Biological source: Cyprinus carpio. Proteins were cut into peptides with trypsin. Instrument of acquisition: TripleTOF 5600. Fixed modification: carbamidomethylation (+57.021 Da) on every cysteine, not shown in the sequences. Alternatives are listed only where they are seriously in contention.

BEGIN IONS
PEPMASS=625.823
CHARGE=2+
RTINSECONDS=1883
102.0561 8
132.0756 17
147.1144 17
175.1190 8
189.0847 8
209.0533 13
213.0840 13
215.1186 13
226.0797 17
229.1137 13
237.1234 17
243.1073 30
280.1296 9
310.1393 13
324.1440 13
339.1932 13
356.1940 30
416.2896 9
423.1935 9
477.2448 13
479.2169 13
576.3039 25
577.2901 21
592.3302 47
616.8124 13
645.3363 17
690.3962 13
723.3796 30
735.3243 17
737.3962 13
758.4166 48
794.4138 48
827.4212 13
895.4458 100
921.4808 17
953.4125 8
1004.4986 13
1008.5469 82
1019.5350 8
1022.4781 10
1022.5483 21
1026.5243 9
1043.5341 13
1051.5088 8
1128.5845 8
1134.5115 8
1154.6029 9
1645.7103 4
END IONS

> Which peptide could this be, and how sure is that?
1) NQLTAMSSSLAK: very strong

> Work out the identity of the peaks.
147.11  y1
215.12  a2
226.08  b2-NH3
243.11  b2
356.19  b3
592.33  y6
616.81  precursor-H2O²⁺
723.38  y7
794.41  y8
895.45  y9
1008.55  y10

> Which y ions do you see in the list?
y1, y6, y7, y8, y9 and y10.